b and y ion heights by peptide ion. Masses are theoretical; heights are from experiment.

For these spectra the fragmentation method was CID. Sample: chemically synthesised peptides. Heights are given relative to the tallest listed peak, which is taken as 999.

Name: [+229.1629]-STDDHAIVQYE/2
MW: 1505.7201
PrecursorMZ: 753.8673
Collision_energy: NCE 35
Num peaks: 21
311.12 30 y2
393.18 50 b5 2+
428.70 130 b6 2+
439.18 40 y3
485.25 140 b7 2+
533.28 50 b3
534.78 190 b8 2+
538.25 50 y4
595.77 10 y10 2+
598.81 519 b9 2+
648.30 80 b4
651.33 30 y5
680.34 350 b10 2+
722.37 999 y6
785.36 40 b5
856.40 60 b6
859.43 20 y7
969.48 200 b7
974.46 20 y8
1068.55 200 b8
1196.61 20 b9

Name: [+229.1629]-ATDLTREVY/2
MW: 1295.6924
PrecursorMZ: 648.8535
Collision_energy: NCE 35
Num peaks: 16
281.15 30 y2
301.21 70 b1
402.26 40 b2
444.26 220 b6 2+
508.78 480 b7 2+
517.28 999 b3
558.32 639 b8 2+
566.29 220 y4
630.37 230 b4
667.34 40 y5
731.41 90 b5
780.43 949 y6
887.51 10 b6
895.45 60 y7
996.50 140 y8
1016.56 10 b7

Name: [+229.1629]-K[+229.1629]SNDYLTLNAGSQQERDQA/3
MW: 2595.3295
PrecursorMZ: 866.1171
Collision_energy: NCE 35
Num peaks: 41
394.76 20 b3 2+
452.27 480 b4 2+
489.24 110 y4
533.80 170 b5 2+
545.25 10 y10 2+
587.43 40 b1
590.34 509 b6 2+
602.27 10 y11 2+
618.28 60 y5
640.87 529 b7 2+
658.81 20 y12 2+
674.46 50 b2
697.41 350 b8 2+
709.34 10 y13 2+
746.34 200 y6
754.43 999 b9 2+
765.88 20 y14 2+
788.50 110 b3
789.95 340 b10 2+
818.46 100 b11 2+
874.40 60 y7
903.53 110 b4
904.92 30 y16 2+
926.00 80 b13 2+
961.43 150 y8
990.03 110 b14 2+
1018.45 539 y9
1054.55 100 b15 2+
1066.59 60 b5
1089.49 270 y10
1132.61 90 b16 2+
1179.68 100 b6
1190.12 80 b17 2+
1203.53 380 y11
1280.73 40 b7
1316.62 120 y12
1393.81 40 b8
1417.67 110 y13
1507.85 20 b9
1530.75 20 y14
1693.81 90 y15

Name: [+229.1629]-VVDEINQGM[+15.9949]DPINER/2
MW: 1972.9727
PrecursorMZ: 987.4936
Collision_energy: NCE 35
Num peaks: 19
329.24 40 b1
428.31 40 b2
543.33 220 b3
628.34 999 y5
672.38 80 b4
743.37 20 y6
785.46 80 b5
899.50 60 b6
947.43 120 y8
1027.56 60 b7
1084.58 20 b8
1189.53 40 y10
1231.62 20 b9
1302.61 40 y11
1346.65 539 b10
1431.65 120 y12
1546.68 40 y13
1645.75 40 y14
1799.87 20 b14

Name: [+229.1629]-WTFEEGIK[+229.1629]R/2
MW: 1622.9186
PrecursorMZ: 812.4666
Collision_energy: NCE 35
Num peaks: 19
351.74 10 y4 2+
416.25 370 b1
517.30 180 b2
532.38 80 y2
554.32 40 y7 2+
604.85 140 y8 2+
645.46 60 y3
664.37 190 b3
702.48 999 y4
725.41 579 b8 2+
793.41 619 b4
831.52 490 y5
922.45 749 b5
960.57 200 y6
979.47 100 b6
1092.56 120 b7
1107.64 320 y7
1208.68 639 y8
1449.81 340 b8

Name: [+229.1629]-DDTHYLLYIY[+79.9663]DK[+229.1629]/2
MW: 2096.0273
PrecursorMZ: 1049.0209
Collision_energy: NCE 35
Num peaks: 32
345.20 120 b1
376.28 470 y1
460.22 270 b2
487.74 10 b6 2+
491.30 70 y2
544.28 20 b7 2+
561.27 80 b3
562.29 20 y6 2+
618.83 20 y7 2+
682.36 10 b9 2+
698.33 180 b4
700.36 20 y8 2+
734.33 240 y3
768.89 30 y9 2+
803.87 10 b10 2+
819.41 80 y10 2+
847.42 320 y4
861.39 360 b5
876.93 30 y11 2+
974.48 460 b6
1010.48 999 y5
1087.56 420 b7
1123.56 300 y6
1236.65 220 y7
1250.63 190 b8
1363.71 190 b9
1399.71 170 y8
1536.77 60 y9
1606.74 50 b10
1637.82 170 y10
1721.77 160 b11
1752.84 70 y11

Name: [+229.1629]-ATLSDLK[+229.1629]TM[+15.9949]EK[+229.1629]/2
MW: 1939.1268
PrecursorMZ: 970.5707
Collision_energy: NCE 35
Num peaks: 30
301.21 30 b1
376.28 300 y1
402.26 130 b2
505.32 90 y2
515.34 120 b3
555.83 30 y5 2+
594.37 30 b7 2+
602.37 120 b4
612.38 519 y6 2+
644.90 60 b8 2+
652.35 40 y3
669.89 70 y7 2+
713.40 20 y8 2+
717.40 999 b5
718.42 390 b9 2+
753.40 250 y4
769.95 50 y9 2+
782.94 60 b10 2+
820.47 170 y10 2+
830.48 160 b6
1110.66 100 y5
1187.74 270 b7
1223.74 440 y6
1288.79 100 b8
1338.77 80 y7
1425.80 100 y8
1435.82 30 b9
1538.89 80 y9
1564.87 250 b10
1639.93 40 y10

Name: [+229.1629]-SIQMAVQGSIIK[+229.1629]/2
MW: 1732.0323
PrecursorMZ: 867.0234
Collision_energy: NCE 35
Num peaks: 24
317.20 170 b1
376.28 569 y1
430.29 230 b2
487.32 20 y7 2+
489.36 410 y2
522.83 40 y8 2+
558.34 460 b3
588.35 10 y9 2+
602.44 190 y3
652.38 30 y10 2+
689.39 639 b4
746.50 709 y5
760.42 999 b5
859.49 210 b6
874.56 180 y6
973.62 440 y7
987.55 470 b7
1044.57 629 b8
1131.60 210 b9
1175.70 350 y9
1244.69 140 b10
1303.76 240 y10
1357.77 350 b11
1416.84 120 y11

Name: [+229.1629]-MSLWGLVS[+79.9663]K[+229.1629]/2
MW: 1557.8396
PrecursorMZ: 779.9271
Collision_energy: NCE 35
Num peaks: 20
361.21 80 b1
376.28 529 y1
378.22 30 y4 2+
406.73 20 y5 2+
448.24 130 b2
499.77 10 y6 2+
543.27 120 y2
561.33 250 b3
599.83 40 y8 2+
642.34 60 y3
747.41 999 b4
755.43 120 y4
804.43 80 b5
812.45 110 y5
917.51 220 b6
998.53 90 y6
1016.58 200 b7
1111.61 40 y7
1183.58 100 b8
1198.64 80 y8

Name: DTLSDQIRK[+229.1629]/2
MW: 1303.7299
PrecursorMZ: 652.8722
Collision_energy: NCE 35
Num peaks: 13
376.28 100 y1
387.26 310 y4 2+
417.20 10 b4
444.78 20 y5 2+
488.29 30 y6 2+
532.22 20 b5
544.83 60 y7 2+
595.36 999 y8 2+
645.46 90 y3
773.37 20 b7
888.55 10 y5
929.47 30 b8
975.58 30 y6

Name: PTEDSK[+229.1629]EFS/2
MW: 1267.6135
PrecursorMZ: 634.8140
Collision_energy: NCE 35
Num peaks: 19
199.11 40 b2
253.12 20 y2
328.15 70 b3
382.16 10 y3
443.18 230 b4
444.24 280 b6 2+
471.24 20 y6 2+
508.76 659 b7 2+
530.21 80 b5
535.76 50 y7 2+
582.29 999 b8 2+
586.29 180 y8 2+
739.42 80 y4
826.45 170 y5
887.47 90 b6
941.48 130 y6
1016.51 40 b7
1070.52 130 y7
1171.57 40 y8

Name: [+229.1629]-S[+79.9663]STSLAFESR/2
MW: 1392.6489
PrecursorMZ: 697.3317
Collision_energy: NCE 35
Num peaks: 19
262.15 999 y2
391.19 150 y3
397.17 350 b1
455.74 20 y8 2+
484.20 20 b2
499.25 10 y9 2+
538.26 310 y4
585.25 50 b3
609.30 410 y5
672.28 60 b4
722.38 290 y6
785.36 60 b5
809.42 400 y7
856.40 360 b6
910.46 240 y8
997.49 809 y9
1003.47 190 b7
1132.51 609 b8
1219.54 60 b9